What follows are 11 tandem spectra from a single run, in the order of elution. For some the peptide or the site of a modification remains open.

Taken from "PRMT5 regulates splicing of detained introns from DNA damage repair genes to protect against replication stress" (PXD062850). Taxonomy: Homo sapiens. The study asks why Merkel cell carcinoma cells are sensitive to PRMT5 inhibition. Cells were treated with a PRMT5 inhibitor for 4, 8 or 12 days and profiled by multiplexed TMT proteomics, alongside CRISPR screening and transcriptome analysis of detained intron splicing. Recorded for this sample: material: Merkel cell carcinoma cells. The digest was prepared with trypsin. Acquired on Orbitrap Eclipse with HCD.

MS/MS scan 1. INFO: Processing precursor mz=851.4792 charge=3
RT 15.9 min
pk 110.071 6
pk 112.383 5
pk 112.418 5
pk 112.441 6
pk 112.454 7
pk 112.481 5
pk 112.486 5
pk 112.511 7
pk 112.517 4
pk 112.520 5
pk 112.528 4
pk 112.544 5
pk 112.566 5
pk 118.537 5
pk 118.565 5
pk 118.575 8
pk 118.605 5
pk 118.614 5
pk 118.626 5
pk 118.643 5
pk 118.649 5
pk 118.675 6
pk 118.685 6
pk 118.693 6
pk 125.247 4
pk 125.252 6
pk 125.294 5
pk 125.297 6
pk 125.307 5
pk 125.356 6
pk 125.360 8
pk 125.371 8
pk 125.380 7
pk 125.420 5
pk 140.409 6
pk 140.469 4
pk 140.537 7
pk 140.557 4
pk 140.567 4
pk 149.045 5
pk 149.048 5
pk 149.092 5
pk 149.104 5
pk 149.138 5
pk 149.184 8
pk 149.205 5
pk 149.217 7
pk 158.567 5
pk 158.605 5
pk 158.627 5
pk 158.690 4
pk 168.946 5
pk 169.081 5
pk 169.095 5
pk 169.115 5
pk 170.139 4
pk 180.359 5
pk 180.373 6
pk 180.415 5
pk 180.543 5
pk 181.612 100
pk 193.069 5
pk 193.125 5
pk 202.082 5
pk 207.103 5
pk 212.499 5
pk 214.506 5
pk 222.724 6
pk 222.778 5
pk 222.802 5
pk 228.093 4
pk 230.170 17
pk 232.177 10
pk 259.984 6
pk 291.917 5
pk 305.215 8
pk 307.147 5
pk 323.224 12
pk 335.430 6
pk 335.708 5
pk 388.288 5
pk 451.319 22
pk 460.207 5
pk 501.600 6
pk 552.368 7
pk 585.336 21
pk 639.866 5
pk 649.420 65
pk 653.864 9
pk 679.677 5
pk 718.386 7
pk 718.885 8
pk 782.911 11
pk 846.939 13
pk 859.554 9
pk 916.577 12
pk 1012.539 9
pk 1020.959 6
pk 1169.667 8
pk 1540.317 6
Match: (+304.21)-SK(+304.21)TEDHEEAGPLPTK(+304.21) with an M+1 precursor (confident)
Modified residues: a TMTpro tag on the N-terminus, a TMTpro tag on K2 and a TMTpro tag on K15; Calculated monoisotopic mass: 2550.4111 Da; Residues whose order the peaks leave open: S1-D5, P11-L12
Ion assignments: 451.319 -> y1, 552.368 -> y2, 649.420 -> y3, 859.554 -> y5, 916.577 -> y6, 1169.667 -> b5, 585.336 -> b5++, 653.864 -> b6++, 718.386 -> b7++, 782.911 -> b8++, 846.939 -> b10++, 110.071 -> imm. H, 305.215 -> cleaved tag, 718.885 -> b7++ isotope

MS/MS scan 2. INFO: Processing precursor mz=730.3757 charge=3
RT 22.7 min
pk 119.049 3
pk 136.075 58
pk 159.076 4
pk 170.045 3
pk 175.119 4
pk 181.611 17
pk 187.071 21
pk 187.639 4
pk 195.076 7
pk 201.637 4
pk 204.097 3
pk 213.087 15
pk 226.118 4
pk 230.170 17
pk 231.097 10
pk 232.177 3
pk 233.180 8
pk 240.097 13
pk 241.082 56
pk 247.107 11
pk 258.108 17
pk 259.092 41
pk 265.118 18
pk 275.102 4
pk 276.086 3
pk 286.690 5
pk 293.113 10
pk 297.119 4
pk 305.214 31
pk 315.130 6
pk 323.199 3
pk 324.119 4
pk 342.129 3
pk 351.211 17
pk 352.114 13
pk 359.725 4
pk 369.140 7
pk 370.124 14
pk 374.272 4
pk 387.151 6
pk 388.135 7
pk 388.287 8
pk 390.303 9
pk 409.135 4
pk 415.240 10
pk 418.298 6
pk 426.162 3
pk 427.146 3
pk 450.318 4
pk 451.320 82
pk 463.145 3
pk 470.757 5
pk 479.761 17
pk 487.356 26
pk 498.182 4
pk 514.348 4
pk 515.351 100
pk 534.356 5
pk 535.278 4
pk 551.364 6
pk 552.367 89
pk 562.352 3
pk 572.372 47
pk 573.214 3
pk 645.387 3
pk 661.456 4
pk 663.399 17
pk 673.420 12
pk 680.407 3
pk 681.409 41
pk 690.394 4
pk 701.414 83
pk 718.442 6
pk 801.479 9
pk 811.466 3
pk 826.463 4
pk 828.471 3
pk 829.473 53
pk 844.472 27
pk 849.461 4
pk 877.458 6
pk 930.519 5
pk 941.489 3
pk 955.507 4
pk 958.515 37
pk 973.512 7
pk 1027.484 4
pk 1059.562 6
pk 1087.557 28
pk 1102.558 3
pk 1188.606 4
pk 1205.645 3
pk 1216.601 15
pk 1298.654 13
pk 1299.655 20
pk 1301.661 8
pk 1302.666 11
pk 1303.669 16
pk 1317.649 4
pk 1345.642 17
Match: (+304.21)-PIGEQEEEEYETK(+304.21) (confident)
Modified residues: a TMTpro tag on the N-terminus and a TMTpro tag on K13; Calculated monoisotopic mass: 2188.1033 Da; Precursor error: +0.9 ppm; Residues whose order the peaks leave open: P1-I2
Ion assignments: 451.320 -> y1, 552.367 -> y2, 681.409 -> y3, 844.472 -> y4, 973.512 -> y5, 1102.558 -> y6, 515.351 -> b2, 572.372 -> b3, 701.414 -> b4, 829.473 -> b5, 958.515 -> b6, 1087.557 -> b7, 1216.601 -> b8, 1345.642 -> b9, 534.356 -> y2-H2O, 663.399 -> y3-H2O, 826.463 -> y4-H2O, 955.507 -> y5-H2O, 811.466 -> b5-H2O, 941.489 -> b6-NH3, 374.272 -> a1, 487.356 -> a2, 673.420 -> a4, 801.479 -> a5, 930.519 -> a6, 1059.562 -> a7, 1188.606 -> a8, 1317.649 -> a9, 159.076 -> GE-CO internal, 187.071 -> GE internal, 213.087 -> ET-H2O internal, 231.097 -> ET internal, 240.097 -> EQ-H2O internal, 241.082 -> EE-H2O internal, 258.108 -> EQ internal, 259.092 -> EE internal, 265.118 -> EY-CO internal, 275.102 -> EY-H2O internal, 293.113 -> EY internal, 297.119 -> GEQ-H2O internal, 315.130 -> GEQ internal, 369.140 -> EQE-H2O internal, 370.124 -> EEE-H2O internal, 387.151 -> EQE internal, 388.135 -> EEE internal, 136.075 -> imm. Y, 305.214 -> cleaved tag

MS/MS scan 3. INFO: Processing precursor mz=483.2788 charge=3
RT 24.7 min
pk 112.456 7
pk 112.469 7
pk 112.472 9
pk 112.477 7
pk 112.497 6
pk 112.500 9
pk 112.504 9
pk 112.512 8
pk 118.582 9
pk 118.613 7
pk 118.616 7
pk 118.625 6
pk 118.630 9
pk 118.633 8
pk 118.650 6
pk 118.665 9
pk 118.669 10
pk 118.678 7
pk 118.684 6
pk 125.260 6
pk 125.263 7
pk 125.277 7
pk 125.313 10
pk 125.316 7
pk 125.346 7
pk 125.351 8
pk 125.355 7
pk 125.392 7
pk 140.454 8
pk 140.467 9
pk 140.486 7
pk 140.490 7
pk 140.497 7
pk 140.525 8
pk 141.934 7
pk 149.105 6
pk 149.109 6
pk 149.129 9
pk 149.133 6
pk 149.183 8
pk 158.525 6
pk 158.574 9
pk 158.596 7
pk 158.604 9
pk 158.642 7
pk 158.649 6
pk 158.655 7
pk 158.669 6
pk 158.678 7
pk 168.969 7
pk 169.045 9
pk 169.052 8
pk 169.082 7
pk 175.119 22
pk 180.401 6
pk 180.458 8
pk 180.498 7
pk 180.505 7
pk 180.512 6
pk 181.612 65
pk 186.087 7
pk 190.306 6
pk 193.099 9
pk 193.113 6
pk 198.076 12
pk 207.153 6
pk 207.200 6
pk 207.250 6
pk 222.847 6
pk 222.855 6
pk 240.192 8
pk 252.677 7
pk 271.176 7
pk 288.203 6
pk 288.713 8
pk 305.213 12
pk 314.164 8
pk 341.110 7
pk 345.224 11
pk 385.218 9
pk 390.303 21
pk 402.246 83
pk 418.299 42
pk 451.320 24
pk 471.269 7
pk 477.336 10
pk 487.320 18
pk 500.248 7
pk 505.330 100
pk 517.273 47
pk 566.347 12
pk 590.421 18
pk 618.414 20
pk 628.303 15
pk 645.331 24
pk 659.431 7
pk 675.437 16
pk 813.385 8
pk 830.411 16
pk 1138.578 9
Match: (+304.21)-LSIGQQN(+0.98)GGLR (confident)
Modified residues: a TMTpro tag on the N-terminus and deamidation on N7; Calculated monoisotopic mass: 1446.8115 Da; Precursor error: +2.1 ppm; Residues whose order the peaks leave open: none
Ion assignments: 175.119 -> y1, 288.203 -> y2, 345.224 -> y3, 402.246 -> y4, 517.273 -> y5, 645.331 -> y6, 830.411 -> y8, 418.299 -> b1, 505.330 -> b2, 618.414 -> b3, 675.437 -> b4, 271.176 -> y2-NH3, 385.218 -> y4-NH3, 193.113 -> y4-NH3++, 500.248 -> y5-NH3, 628.303 -> y6-NH3, 813.385 -> y8-NH3, 487.320 -> b2-H2O, 390.303 -> a1, 477.336 -> a2, 590.421 -> a3, 186.087 -> GQ internal, 305.213 -> cleaved tag

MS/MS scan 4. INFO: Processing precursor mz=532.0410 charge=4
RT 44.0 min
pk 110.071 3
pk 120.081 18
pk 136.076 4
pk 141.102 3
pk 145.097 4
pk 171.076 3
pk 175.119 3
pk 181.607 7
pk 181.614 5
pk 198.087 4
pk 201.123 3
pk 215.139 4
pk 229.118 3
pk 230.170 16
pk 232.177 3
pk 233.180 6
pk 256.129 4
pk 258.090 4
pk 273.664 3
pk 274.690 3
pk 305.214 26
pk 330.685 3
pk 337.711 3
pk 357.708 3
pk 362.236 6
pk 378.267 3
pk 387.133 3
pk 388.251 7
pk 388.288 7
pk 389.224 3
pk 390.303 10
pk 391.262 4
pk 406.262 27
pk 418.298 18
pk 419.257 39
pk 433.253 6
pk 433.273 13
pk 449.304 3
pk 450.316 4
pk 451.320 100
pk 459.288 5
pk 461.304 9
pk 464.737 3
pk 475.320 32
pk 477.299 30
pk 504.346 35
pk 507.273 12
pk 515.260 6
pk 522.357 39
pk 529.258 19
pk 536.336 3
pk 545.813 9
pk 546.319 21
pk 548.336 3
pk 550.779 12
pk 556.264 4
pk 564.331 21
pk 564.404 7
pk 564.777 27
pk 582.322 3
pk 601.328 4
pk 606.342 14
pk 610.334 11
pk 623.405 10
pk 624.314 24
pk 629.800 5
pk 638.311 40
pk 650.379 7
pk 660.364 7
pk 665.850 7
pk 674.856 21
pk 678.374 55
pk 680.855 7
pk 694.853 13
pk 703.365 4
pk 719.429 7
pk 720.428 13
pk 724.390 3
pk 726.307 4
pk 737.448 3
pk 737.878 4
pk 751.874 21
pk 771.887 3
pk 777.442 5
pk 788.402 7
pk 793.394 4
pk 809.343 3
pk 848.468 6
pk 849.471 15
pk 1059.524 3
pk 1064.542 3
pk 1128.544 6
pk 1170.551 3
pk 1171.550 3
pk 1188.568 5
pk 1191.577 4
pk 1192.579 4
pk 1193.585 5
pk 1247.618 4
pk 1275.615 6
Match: no confident match

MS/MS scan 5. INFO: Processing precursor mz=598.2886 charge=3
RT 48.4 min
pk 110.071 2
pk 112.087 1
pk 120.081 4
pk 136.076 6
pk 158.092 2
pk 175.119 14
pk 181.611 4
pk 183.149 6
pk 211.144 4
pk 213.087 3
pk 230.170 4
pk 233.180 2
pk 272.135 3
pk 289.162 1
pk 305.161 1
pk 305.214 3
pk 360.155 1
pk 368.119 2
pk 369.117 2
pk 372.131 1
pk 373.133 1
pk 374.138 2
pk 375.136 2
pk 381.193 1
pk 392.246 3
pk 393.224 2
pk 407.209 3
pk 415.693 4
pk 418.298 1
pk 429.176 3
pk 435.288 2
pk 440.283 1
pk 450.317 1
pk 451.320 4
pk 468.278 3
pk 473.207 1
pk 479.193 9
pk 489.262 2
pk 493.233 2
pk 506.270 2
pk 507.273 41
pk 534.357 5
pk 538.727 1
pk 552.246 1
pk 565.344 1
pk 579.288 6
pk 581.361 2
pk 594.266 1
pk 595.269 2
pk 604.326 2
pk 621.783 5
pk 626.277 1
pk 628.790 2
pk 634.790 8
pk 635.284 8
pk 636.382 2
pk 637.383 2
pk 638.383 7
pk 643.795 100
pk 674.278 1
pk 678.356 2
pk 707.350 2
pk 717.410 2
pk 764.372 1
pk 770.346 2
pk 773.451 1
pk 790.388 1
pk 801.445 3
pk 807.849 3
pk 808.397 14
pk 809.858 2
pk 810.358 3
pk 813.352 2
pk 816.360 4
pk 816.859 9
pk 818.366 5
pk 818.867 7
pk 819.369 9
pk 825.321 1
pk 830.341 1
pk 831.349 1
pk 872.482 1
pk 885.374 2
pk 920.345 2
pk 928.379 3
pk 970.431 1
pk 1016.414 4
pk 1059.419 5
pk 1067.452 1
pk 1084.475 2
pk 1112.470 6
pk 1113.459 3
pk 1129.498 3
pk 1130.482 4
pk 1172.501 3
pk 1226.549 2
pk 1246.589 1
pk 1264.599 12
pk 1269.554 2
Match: (+304.21)-SDPLMDTLSSMNR with a sodium ion in place of a proton (+21.982 Da); the site is not settled (probable)
Ion assignments: 175.119 -> y1, 289.162 -> y2, 594.266 -> y5, 707.350 -> y6, 808.397 -> y7, 473.207 -> y8++, 538.727 -> y9++, 595.269 -> y10++, 643.795 -> y11++, 392.246 -> b1, 507.273 -> b2, 604.326 -> b3, 717.410 -> b4, 158.092 -> y1-NH3, 272.135 -> y2-NH3, 790.388 -> y7-H2O, 928.379 -> y8-NH3, 1059.419 -> y9-NH3, 1172.501 -> y10-NH3, 1269.554 -> y11-NH3, 634.790 -> y11-H2O++, 635.284 -> y11-NH3++, 489.262 -> b2-H2O, 183.149 -> PL-CO internal, 211.144 -> PL internal, 213.087 -> DP internal, 479.193 -> PLMD(+21.98) internal, 112.087 -> imm. R-NH3, 305.214 -> cleaved tag

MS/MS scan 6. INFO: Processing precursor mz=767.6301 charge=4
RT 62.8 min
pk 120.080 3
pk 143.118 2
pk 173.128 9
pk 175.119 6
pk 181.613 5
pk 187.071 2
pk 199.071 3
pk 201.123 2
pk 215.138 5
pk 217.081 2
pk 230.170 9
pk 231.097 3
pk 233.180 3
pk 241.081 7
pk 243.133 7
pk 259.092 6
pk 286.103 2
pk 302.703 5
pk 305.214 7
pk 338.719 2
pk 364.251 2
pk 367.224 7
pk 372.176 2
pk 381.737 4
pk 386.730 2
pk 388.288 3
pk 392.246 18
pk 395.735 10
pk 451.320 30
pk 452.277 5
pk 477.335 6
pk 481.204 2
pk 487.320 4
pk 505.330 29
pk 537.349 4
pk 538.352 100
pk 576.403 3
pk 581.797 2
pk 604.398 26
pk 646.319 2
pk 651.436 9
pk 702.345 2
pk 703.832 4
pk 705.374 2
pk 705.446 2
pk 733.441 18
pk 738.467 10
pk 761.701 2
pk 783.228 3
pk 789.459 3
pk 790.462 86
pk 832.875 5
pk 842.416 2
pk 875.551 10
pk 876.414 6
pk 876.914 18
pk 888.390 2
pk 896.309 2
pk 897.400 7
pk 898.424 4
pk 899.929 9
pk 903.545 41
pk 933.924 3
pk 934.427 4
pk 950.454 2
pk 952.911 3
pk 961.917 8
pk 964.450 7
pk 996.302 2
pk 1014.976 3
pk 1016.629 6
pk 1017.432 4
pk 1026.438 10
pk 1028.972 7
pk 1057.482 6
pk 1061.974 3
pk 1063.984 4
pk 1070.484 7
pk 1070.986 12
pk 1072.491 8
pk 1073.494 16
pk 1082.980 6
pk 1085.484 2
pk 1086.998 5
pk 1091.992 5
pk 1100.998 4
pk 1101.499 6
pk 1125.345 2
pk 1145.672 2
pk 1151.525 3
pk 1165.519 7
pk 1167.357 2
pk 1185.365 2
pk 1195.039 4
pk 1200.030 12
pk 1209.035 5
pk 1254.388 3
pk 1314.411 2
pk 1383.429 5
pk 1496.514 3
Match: not identified

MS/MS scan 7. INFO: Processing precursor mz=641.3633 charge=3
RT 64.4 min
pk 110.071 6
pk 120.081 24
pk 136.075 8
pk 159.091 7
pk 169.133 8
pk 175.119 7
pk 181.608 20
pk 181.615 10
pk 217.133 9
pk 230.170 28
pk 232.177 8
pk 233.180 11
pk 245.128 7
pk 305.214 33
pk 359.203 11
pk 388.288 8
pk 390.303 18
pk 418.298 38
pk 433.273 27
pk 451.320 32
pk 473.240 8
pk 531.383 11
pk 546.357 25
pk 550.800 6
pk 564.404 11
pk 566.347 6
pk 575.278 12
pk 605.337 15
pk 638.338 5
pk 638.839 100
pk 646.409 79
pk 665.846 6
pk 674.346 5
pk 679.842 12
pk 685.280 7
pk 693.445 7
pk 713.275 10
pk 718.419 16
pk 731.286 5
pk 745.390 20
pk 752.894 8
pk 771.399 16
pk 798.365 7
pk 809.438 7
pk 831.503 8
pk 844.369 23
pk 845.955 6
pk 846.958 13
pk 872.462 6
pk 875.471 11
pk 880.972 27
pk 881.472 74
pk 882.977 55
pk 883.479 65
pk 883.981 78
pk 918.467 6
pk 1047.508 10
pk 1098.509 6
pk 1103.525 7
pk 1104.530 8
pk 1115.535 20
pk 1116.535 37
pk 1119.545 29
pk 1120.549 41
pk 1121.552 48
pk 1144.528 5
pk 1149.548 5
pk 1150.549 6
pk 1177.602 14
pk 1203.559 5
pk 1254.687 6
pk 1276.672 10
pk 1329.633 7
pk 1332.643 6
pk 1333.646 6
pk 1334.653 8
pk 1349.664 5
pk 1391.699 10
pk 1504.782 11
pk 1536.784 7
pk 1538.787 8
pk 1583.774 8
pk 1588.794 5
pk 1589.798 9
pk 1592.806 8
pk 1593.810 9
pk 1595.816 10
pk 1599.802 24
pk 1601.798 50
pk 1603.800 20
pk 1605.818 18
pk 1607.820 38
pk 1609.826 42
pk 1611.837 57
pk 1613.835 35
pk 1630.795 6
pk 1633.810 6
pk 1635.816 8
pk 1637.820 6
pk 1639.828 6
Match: (+304.21)-ILDVGFEEELK(+304.21) plus a sodium ion in place of a proton (+21.982 Da), site not determined (probable)
Ion assignments: 451.320 -> y1, 564.404 -> y2, 693.445 -> y3, 1177.602 -> y7, 1276.672 -> y8, 638.839 -> y8++, 1391.699 -> y9, 1504.782 -> y10, 752.894 -> y10++, 418.298 -> b1, 531.383 -> b2, 646.409 -> b3, 390.303 -> a1, 120.081 -> imm. F, 305.214 -> cleaved tag

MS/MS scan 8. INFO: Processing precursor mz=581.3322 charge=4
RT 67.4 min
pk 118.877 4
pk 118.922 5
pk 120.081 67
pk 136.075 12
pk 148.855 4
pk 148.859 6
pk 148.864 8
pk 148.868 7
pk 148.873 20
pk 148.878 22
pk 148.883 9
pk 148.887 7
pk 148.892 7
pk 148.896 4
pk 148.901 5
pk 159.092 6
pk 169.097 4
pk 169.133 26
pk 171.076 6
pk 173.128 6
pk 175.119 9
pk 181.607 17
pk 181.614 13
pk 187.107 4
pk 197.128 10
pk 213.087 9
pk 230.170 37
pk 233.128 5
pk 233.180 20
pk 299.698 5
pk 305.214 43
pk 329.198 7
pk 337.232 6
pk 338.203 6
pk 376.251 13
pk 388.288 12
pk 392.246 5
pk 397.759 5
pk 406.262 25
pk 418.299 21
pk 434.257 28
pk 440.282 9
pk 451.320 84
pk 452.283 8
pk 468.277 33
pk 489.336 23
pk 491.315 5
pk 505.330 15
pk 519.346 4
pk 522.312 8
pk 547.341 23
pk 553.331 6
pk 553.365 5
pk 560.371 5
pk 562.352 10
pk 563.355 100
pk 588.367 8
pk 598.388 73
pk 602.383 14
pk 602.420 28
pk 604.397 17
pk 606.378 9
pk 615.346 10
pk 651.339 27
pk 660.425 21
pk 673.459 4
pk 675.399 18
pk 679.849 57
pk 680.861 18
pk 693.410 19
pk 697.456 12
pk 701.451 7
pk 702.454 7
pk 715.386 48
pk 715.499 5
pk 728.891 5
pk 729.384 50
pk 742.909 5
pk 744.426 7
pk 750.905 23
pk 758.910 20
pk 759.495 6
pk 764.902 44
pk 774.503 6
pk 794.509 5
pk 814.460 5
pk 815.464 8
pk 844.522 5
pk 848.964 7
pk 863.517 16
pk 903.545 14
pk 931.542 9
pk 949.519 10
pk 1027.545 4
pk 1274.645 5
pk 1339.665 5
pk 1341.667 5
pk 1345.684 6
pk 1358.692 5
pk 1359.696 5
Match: (+304.21)-TVTSLGVMADGVAPVFK(+304.21) with a sodium ion in place of a proton (+21.982 Da); the site is not settled (probable)
Ion assignments: 451.320 -> y1, 598.388 -> y2, 299.698 -> y2++, 697.456 -> y3, 794.509 -> y4, 397.759 -> y4++, 615.346 -> y9++, 680.861 -> y10++, 758.910 -> y12++, 406.262 -> b1, 505.330 -> b2, 606.378 -> b3, 693.410 -> b4, 863.517 -> b6, 1358.692 -> b11, 588.367 -> b3-H2O, 675.399 -> b4-H2O, 120.081 -> imm. F, 305.214 -> cleaved tag, 1359.696 -> b11 isotope

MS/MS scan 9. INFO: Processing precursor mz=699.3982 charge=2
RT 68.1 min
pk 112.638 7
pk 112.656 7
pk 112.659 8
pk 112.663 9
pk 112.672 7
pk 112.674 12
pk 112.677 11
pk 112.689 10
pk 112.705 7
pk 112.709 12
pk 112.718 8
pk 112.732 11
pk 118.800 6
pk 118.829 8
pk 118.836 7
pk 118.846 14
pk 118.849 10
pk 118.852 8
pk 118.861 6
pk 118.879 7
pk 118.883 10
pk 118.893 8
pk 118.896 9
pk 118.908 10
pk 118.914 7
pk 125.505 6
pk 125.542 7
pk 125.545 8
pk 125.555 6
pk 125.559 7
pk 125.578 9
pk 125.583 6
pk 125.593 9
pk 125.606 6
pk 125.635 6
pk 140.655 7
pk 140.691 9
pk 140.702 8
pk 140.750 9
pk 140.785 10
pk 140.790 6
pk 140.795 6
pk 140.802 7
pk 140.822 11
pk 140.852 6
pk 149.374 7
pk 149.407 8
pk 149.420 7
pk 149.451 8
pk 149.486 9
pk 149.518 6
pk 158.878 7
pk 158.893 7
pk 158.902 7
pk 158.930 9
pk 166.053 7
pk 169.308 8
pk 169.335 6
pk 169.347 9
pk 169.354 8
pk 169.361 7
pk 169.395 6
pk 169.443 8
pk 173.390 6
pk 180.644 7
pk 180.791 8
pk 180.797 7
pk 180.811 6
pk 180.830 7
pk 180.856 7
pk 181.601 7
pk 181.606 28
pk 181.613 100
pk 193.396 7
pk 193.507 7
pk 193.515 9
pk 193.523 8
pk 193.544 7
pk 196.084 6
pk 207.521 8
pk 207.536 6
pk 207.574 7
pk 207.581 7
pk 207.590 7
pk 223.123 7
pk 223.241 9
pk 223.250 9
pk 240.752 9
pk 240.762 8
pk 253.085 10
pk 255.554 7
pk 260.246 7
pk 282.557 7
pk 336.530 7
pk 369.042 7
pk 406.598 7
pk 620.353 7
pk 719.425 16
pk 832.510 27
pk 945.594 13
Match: (+304.21)-LDSVLLLSSM(+15.99) (likely)
Ion assignments: 166.053 -> y1, 253.085 -> y2, 620.353 -> b3, 719.425 -> b4, 832.510 -> b5, 945.594 -> b6

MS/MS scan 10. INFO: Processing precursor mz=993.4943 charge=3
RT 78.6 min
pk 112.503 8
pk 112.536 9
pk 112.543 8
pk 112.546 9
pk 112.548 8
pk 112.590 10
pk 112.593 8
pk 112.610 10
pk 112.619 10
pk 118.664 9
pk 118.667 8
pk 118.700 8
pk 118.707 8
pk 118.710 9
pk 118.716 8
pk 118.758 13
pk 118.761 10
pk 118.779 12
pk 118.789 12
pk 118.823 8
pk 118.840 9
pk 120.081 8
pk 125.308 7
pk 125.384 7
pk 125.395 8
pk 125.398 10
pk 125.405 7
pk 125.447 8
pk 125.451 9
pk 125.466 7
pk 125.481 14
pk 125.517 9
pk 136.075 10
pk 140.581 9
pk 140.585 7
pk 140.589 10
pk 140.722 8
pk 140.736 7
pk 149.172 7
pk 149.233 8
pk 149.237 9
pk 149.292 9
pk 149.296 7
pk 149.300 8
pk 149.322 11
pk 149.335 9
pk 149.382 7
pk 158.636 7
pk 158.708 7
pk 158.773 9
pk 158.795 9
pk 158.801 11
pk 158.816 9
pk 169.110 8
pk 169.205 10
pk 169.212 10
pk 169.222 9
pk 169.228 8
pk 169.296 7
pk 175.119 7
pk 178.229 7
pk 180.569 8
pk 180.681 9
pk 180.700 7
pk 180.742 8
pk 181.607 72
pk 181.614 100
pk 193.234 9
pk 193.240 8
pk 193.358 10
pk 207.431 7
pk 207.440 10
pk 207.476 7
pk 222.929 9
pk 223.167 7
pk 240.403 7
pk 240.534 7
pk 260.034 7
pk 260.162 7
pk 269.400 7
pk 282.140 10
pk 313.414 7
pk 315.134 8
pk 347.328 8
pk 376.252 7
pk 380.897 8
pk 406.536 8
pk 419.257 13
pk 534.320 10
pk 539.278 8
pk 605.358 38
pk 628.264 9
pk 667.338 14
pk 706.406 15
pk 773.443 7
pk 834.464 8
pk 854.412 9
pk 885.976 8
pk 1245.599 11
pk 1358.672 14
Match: (+304.21)-ATGATQQDANASSLLDIYSFW(+31.99)LNR (unlikely)
Ion assignments: 175.119 -> y1, 854.412 -> y6, 1245.599 -> y9, 1358.672 -> y10, 376.252 -> b1, 534.320 -> b3, 605.358 -> b4, 706.406 -> b5, 834.464 -> b6, 120.081 -> imm. F, 136.075 -> imm. Y

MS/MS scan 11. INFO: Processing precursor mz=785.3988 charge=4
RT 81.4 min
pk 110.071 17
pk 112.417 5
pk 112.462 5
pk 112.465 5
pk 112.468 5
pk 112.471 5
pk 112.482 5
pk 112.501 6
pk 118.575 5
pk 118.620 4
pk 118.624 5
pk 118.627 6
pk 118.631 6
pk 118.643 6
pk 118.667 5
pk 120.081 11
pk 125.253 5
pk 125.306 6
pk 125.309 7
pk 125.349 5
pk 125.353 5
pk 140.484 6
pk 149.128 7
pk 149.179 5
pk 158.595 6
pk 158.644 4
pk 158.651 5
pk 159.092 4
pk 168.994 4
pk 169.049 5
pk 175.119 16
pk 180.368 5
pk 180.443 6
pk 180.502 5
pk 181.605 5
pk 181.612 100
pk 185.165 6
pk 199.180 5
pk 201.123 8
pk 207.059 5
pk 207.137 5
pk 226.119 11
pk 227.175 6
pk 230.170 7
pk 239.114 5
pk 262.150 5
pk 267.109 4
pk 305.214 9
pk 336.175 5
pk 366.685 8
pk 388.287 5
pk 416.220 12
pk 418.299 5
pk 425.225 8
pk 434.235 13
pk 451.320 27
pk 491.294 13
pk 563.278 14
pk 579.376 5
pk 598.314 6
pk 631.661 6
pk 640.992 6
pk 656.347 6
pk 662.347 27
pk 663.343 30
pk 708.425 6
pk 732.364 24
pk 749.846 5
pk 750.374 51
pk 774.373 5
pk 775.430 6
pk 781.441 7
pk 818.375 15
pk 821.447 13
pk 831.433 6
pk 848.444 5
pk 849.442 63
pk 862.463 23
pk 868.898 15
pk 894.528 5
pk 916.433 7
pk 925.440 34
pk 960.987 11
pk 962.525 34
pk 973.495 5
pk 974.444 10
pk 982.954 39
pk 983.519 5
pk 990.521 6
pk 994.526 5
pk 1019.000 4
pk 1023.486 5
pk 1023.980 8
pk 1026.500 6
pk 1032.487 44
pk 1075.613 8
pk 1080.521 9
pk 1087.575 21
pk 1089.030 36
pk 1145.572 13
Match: (+304.21)-WGDSVLLVDLTHEEMPQSIVEATSR with a sodium ion in place of a proton (+21.982 Da); the site is not settled (probable)
Ion assignments: 175.119 -> y1, 262.150 -> y2, 434.235 -> y4, 563.278 -> y5, 662.347 -> y6, 775.430 -> y7, 862.463 -> y8, 990.521 -> y9, 1087.575 -> y10, 749.846 -> y13++, 818.375 -> y14++, 868.898 -> y15++, 925.440 -> y16++, 982.954 -> y17++, 1032.487 -> y18++, 1089.030 -> y19++, 1145.572 -> y20++, 491.294 -> b1, 663.343 -> b3, 750.374 -> b4, 849.442 -> b5, 962.525 -> b6, 1075.613 -> b7, 960.987 -> b14++, 1026.500 -> b15++, 973.495 -> y9-NH3, 916.433 -> y16-H2O++, 974.444 -> y17-NH3++, 1023.486 -> y18-H2O++, 1023.980 -> y18-NH3++, 1080.521 -> y19-NH3++, 732.364 -> b4-H2O, 831.433 -> b5-H2O, 821.447 -> a5, 199.180 -> LL-CO internal, 201.123 -> SI internal, 226.119 -> PQ internal, 227.175 -> LL internal, 239.114 -> TH internal, 110.071 -> imm. H, 159.092 -> imm. W, 305.214 -> cleaved tag